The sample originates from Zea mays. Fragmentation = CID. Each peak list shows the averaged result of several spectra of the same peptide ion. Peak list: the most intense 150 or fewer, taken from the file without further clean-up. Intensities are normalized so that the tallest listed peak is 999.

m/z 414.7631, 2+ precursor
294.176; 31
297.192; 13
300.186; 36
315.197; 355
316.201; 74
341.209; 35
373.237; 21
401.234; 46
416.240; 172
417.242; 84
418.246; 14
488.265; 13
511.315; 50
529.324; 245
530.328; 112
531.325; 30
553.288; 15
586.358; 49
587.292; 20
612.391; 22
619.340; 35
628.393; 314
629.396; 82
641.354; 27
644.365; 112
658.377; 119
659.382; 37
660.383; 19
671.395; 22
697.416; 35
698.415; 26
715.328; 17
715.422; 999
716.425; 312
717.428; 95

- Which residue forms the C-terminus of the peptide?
  K = lysine.

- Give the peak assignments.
  315.20 y3 +PAK, 529.32 y5 +LT, 628.39 y6 +V, 715.42 y7 +S, 300.19 b3 +ISV, 297.19 y3-H2O, 511.32 y5-H2O, 697.42 y7-H2O, 401.23 int. SVLT, 316.20 y3 M+1, 530.33 y5 M+1, 531.33 y5 M+2, 629.40 y6 M+1, 698.42 y7-H2O M+1, 716.43 y7 M+1, 717.43 y7 M+2

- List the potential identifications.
  ISVLTPAK
Est. probability: 99%

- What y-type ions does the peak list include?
  y3, y5, y6 and y7.

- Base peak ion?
  For m/z 715.422, the assignment is y7: the last 7 residues (SVLTPAK), charge 1+.

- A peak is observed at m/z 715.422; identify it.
  m/z 715.422 is labelled y7, which refers to the last 7 residues (SVLTPAK), charge 1+.